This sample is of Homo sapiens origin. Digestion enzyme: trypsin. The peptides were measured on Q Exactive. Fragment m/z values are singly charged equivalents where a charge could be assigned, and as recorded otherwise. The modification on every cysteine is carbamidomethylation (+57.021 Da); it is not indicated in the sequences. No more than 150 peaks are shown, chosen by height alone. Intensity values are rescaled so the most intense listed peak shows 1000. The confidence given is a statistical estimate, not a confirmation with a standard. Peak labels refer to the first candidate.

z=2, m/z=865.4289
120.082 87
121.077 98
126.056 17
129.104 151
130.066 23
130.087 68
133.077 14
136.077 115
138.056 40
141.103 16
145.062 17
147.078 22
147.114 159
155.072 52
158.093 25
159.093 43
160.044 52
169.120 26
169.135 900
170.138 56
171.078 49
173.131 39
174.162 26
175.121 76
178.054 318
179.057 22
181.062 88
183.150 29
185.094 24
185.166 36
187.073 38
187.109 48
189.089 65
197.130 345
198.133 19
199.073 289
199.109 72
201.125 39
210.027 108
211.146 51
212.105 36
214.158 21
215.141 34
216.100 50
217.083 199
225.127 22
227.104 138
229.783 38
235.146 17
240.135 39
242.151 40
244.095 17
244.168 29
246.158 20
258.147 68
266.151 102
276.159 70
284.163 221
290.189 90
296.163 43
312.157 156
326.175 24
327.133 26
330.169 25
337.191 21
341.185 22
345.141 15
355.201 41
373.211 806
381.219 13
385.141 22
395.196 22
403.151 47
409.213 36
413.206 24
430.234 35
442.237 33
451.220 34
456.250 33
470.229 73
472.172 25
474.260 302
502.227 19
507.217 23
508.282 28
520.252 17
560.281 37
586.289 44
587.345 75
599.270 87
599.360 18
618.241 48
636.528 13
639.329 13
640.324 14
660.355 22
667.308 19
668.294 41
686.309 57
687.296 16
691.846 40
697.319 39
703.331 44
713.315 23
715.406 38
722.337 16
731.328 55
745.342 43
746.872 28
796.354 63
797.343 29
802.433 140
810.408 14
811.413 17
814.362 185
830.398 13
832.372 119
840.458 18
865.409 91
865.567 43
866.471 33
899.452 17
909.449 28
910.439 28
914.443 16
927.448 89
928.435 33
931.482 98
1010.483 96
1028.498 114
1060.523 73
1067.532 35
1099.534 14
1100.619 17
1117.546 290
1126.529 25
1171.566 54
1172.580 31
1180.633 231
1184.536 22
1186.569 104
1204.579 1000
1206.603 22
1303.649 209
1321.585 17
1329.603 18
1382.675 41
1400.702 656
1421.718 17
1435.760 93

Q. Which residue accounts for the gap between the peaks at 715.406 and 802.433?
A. Subtraction gives 87.027, which matches the residue mass of serine (S) (87.032).

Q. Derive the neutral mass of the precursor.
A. 1728.843 Da, i.e. (m/z − 1.00728) × 2.

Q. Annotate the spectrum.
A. 147.11 (y1), 276.16 (y2), 373.21 (y3), 474.26 (y4), 587.35 (y5), 715.41 (y6), 802.43 (y7), 931.48 (y8), 1060.52 (y9), 1117.55 (y10), 1204.58 (y11), 1303.65 (y12), 1400.70 (y13), 217.08 (b2), 330.17 (b3), 928.44 (b9), 129.10 (y1-H2O), 130.09 (y1-NH3), 258.15 (y2-H2O), 355.20 (y3-H2O), 456.25 (y4-H2O), 1099.53 (y10-H2O), 1186.57 (y11-H2O), 691.85 (y13-H2O++), 199.07 (b2-H2O), 312.16 (b3-H2O), 409.21 (b4-H2O), 508.28 (b5-H2O), 189.09 (a2), 145.06 (internal SG), 169.14 (internal PV-CO), 173.13 (internal SL-CO), 183.15 (internal LP-CO), 187.07 (internal GE), 187.11 (internal VS), 197.13 (internal PV), 199.11 (internal TP), 201.13 (internal SL), 211.15 (internal LP), 214.16 (internal QL-CO), 215.14 (internal LT), 216.10 (internal SQ), 227.10 (internal PE), 242.15 (internal QL), 266.15 (internal PVS-H2O), 284.16 (internal PVS), 327.13 (internal ESQ-H2O), 341.19 (internal PVSG), 345.14 (internal ESQ), 403.15 (internal SGEE), 430.23 (internal SQLT), 470.23 (internal PVSGE), 599.27 (internal PVSGEE), 170.14 (internal PV-CO isotope), 198.13 (internal PV isotope)

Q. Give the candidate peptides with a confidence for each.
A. ESLPVSGEESQLTPEK (99%)

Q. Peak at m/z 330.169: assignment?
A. Peak m/z 330.169 -> b3: the first 3 residues (ESL), charge 1+.